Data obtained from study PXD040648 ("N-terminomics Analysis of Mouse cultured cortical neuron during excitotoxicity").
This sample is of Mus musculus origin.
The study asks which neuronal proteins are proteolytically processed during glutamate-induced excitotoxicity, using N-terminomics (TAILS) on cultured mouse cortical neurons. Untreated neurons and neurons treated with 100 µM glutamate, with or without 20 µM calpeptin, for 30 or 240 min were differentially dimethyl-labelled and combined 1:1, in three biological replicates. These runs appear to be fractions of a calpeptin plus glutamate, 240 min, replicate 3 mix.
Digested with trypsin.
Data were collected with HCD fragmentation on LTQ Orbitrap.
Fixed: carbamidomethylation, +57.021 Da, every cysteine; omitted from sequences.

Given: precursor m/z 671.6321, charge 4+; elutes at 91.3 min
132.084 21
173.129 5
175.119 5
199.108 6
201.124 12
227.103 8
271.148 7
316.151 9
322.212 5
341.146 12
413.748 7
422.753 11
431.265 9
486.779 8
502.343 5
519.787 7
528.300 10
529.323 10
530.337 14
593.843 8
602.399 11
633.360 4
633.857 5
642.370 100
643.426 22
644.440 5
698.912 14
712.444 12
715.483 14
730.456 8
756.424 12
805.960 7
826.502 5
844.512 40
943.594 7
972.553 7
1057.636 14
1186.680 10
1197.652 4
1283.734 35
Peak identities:
175.12: y1 +R
602.40: y5
715.48: y6 +I
943.59: y8 +VE
1057.64: y9 +N
529.32: y9^2
1186.68: y10 +E
593.84: y10^2
1283.73: y11 +P
642.37: y11^2
698.91: y12^2 +I
756.42: y13^2 +D
805.96: y14^2 +V
530.34: b4
643.43: b5 +L
322.21: b5^2
730.46: b6 +S
422.75: b7^2 +N
972.55: b8 +Q
486.78: b8^2
633.36: y11-H2O^2
633.86: y11-NH3^2
712.44: b6-H2O
413.75: b7-H2O^2
528.30: b9-H2O^2
132.08: a1
502.34: a4
173.13: internal LS-CO
199.11: internal PE-CO
201.12: internal LS
227.10: internal PE
316.15: internal TVD
341.15: internal PEN
Possible peptides:
* [+28.0313]-MK[+28.0313]TILSNQTVDIPENVEITLK[+28.0313]GR: 0.90
Modifications: dimethylation on the N-terminus, dimethylation on K2 and dimethylation on K21
Chemical formula: C118H207N31O37S
Intensity explained: 85%
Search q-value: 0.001
Observed mass: 2682.499 Da
Residues the ladder does not order: M1-I4, V16-E17, T19-G22